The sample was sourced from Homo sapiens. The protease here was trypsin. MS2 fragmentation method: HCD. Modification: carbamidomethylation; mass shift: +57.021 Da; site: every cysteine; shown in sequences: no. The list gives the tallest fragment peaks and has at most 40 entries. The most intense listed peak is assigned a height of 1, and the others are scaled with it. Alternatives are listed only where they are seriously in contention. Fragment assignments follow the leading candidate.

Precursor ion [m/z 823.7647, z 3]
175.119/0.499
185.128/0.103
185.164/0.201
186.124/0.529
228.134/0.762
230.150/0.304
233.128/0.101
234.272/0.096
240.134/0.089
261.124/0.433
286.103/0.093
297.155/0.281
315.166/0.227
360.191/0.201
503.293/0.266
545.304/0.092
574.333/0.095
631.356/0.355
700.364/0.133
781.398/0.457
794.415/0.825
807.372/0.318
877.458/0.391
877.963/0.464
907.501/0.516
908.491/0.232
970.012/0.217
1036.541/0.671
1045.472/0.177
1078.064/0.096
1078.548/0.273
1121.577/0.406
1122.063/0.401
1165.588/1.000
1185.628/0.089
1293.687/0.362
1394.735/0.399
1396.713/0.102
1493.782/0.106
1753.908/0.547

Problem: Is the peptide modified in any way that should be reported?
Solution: Yes, report carbamylation on the N-terminus.

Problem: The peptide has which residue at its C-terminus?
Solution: Arginine, R.

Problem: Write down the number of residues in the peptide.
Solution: It has 21 residues.

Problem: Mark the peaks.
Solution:
mz,ion
175.119,y1 +R
503.293,y4 +NLT
631.356,y5 +Q
794.415,y6 +Y
907.501,y7 +L
1036.541,y8 +E
1165.588,y9 +E
1293.687,y10 +K
1394.735,y11 +T
1493.782,y12 +V
1753.908,y14 +PY
877.458,y14++
970.012,y16++ +GK
1078.064,y18++ +SE
1121.577,y19++ +S
228.134,b2 +(carb)-AL
315.166,b3 +S
186.124,y3-H2O++
297.155,b3-H2O
230.150,int. TK
233.128,int. PY-CO
261.124,int. PY
360.191,int. PYV
877.963,y14++ iso1

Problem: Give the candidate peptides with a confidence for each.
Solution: (carb)-ALSSEGKPYVTKEELYQNLTR
Assignment confidence: 90%
Could also be: none found